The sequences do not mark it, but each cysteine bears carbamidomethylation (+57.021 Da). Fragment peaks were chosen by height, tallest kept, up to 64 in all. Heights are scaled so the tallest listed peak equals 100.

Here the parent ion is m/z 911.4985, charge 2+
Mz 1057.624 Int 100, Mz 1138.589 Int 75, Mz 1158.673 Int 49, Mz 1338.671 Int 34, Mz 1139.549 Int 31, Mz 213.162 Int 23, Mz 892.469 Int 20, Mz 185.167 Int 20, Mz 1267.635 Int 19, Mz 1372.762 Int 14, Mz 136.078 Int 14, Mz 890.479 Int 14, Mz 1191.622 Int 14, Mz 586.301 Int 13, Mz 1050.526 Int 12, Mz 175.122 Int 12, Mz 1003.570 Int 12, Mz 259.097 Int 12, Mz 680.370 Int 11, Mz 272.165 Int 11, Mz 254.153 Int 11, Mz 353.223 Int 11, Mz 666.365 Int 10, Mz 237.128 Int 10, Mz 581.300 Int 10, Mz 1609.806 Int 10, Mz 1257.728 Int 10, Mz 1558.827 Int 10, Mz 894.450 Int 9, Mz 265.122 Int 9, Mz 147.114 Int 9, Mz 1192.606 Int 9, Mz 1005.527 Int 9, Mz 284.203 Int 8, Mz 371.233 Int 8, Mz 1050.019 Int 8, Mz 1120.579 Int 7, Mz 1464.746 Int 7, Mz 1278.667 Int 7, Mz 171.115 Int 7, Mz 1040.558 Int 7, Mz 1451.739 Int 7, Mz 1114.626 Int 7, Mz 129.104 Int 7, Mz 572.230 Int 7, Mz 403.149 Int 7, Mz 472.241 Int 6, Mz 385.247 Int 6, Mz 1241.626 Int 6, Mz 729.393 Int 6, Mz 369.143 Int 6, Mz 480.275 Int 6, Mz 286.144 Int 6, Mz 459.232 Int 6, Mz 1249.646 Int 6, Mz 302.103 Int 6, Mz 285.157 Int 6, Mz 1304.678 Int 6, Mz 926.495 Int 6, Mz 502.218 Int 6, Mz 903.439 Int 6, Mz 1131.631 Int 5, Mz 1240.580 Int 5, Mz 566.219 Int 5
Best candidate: LVASLAEPDFVVTDFAK
Certainty: firm
Mods: none
Calculated mass: 1820.9560 Da
Mass error: +14.5 ppm
Backbone bonds with an ion: 10 of 16
Fragment assignments: 129.104 y1-H2O, 147.114 y1, 185.167 a2, 213.162 b2, 254.153 internal ASL-H2O, 272.165 internal ASL, 284.203 b3, 353.223 b4-H2O, 371.233 b4, 581.300 y5, 680.370 y6, 926.495 y8, 1120.579 y10-H2O, 1138.589 y10, 1267.635 y11, 1338.671 y12, 1451.739 y13, 1609.806 y15

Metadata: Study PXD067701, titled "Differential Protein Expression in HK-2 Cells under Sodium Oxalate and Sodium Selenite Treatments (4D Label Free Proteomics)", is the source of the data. This sample is of Homo sapiens origin. The proteins were cleaved with trypsin. Fragmentation by HCD; spectra measured on Q Exactive.